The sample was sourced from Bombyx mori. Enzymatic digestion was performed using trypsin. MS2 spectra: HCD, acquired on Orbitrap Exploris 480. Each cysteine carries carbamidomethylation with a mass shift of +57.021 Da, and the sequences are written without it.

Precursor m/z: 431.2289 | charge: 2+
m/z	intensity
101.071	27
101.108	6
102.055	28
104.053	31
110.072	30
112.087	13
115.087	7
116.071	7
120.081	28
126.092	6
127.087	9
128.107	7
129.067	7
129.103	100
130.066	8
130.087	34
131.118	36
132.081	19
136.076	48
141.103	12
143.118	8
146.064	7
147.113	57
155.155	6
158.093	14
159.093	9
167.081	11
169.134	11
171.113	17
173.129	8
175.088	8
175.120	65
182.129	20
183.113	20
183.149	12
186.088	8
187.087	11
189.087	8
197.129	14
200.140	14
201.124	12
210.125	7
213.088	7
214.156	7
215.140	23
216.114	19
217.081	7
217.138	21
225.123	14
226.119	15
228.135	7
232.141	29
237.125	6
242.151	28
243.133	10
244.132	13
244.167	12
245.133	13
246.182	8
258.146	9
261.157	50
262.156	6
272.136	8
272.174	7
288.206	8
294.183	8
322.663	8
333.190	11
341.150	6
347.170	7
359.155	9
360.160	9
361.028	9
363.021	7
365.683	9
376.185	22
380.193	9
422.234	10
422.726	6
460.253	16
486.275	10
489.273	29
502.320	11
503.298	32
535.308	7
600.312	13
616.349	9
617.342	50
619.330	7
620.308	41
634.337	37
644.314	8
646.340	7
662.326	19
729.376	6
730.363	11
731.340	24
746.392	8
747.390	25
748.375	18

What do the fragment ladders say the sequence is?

The neutral mass calculated from the precursor m/z 431.2289 and charge 2+ is 860.443 Da.

y ladder as read from the C-terminus, with water plus a proton (19.018) as the base:
y1 147.113: +128.095 = K
y2 261.157: +114.044 = N
y3 376.185: +115.028 = D
y4 489.273: +113.088 = L/I
y5 620.308: +131.035 = M
y6 748.375: +128.067 = Q
From the end of the y ladder to the whole peptide (MH+): 113.08 = L/I

b-ion ladder, read starting at the N-terminus, from a single proton (1.007):
b2 242.151: +241.144 = a mass that would fit L/I + Q
b4 486.275: +244.124 = a mass that would fit F + P, or L/I + M
From the final b ion to the whole peptide (MH+ minus water): 357.16 = a stretch of undetermined residues

Spectrum assigned to IQMLDNK (calc. 860.443 Da). The masses do not tell L from I, so that choice is not read from the ladders.

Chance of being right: 0.99
Assigned peaks: 129.103 [y1-H2O]; 147.113 [y1]; 261.157 [y2]; 620.308 [y5]; 130.087 [y1-NH3]; 104.053 [imm. M]; 489.273 [y4]; 242.151 [b2]; 101.071 [imm. Q]; 731.340 [y6-NH3]; 376.185 [y3]; 748.375 [y6]; 225.123 [b2-NH3]; 245.133 [y4²⁺]; 244.132 [y2-NH3]; 730.363 [y6-H2O]; 486.275 [b4]; 360.160 [int MLD]; 359.155 [y3-NH3]; 365.683 [y6-H2O²⁺]; 214.156 [a2]; 101.108 [imm. K]